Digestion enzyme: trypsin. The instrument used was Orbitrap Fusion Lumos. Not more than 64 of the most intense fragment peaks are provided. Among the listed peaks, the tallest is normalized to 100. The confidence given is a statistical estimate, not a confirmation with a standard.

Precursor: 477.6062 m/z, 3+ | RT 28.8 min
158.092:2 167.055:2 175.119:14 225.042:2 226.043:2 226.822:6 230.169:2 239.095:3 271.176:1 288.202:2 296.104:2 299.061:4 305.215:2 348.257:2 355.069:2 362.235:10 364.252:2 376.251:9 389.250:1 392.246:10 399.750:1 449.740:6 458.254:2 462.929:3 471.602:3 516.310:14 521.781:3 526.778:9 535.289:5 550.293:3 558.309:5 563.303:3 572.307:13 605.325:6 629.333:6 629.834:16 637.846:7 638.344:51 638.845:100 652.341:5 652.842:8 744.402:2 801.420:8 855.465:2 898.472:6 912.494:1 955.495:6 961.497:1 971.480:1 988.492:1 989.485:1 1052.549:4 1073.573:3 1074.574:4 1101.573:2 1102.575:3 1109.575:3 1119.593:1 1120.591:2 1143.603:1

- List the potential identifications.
  (tmtpro)-GPGPGRESTIR 99%

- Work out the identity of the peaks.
  158.092 y1-NH3; 175.119 y1; 271.176 y2-NH3; 288.202 y2; 305.215 cleaved tag; 362.235 b1; 389.250 y3; 449.740 y8-NH3++; 458.254 y8++; 471.602 precursor-H2O+++; 516.310 b3; 521.781 b8++; 526.778 y10-NH3++; 535.289 y10++; 563.303 b9-H2O++; 572.307 b9++; 605.325 y5; 744.402 y6-NH3; 801.420 y7-NH3; 898.472 y8-NH3; 955.495 y9-NH3; 1052.549 y10-NH3; 1143.603 b9

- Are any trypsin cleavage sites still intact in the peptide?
  1 altogether: after R6.

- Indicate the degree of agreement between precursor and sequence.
  The error is +0.4 ppm, given a calculated m/z of 477.6060.

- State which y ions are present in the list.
  y1, y2, y3, y5, y8 and y10.

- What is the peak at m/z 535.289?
  mz=535.289; ion=y10++; description=the last 10 residues (PGPGRESTIR), charge 2+